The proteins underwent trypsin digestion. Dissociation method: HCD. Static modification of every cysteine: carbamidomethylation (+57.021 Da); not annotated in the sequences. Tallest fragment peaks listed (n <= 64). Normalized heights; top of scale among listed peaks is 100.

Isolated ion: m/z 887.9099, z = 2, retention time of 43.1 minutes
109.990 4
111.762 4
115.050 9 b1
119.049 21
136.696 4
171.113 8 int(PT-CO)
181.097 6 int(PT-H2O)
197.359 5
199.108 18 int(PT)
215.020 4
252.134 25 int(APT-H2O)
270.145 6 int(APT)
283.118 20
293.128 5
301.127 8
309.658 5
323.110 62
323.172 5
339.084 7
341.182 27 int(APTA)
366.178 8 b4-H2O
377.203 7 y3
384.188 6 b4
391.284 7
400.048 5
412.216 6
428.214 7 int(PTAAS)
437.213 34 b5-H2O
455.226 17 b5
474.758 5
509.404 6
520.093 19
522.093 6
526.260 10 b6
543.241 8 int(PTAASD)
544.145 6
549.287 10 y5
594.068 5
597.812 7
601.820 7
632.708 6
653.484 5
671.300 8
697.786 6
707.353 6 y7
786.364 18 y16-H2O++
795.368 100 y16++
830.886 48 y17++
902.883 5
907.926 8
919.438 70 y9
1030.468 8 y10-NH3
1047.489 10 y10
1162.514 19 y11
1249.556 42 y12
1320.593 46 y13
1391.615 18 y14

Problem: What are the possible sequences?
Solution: (+43.01)-AAPTAASDQPDSAATTEK
Chance of being right: 99%

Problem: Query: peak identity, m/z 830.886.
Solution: m/z 830.886 is identified as y17++, representing the last 17 residues (APTAASDQPDSAATTEK), charge 2+.